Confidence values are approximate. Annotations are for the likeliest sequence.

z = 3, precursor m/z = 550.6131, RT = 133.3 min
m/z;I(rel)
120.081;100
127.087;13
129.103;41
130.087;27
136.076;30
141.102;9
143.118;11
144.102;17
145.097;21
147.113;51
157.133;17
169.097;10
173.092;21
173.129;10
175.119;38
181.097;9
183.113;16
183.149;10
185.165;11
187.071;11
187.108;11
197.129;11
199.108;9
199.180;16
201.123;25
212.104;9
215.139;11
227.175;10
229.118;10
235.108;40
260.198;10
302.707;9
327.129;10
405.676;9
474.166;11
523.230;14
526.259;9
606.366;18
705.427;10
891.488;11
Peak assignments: y1+ 147.113 | y2+ 260.198 | y5+ 606.366 | y6+ 705.427 | y8+ 891.488 | b2+ 173.092 | y1-H2O+ 129.103 | y1-NH3+ 130.087 | a2+ 145.097 | internal-PND 327.129 | internal-PNDM[+15.9949] 474.166 | immonium F 120.081
Proposed peptides: {"ATPNDM[+15.9949]IGEVAQFIK": "probable"}
Elemental formula: C72H116N18O24S
Precursor mass error: +2.7 ppm
Matched intensity: 45%
Backbone bonds with an ion: 6 of 14
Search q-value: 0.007
Protein match: TransThyretin-Related family domain (CELE_F17E9.4, O61522)
Observed mass: 1648.817 Da
Residues the ladder does not order: A1-T2, P3-I7, G8-E9, A11-F13

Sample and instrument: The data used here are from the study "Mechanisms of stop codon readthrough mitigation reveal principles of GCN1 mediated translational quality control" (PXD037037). The study covers Caenorhabditis elegans and Homo sapiens. Protein cleavage by trypsin. MS instrument: Q Exactive HF | fragmentation: HCD.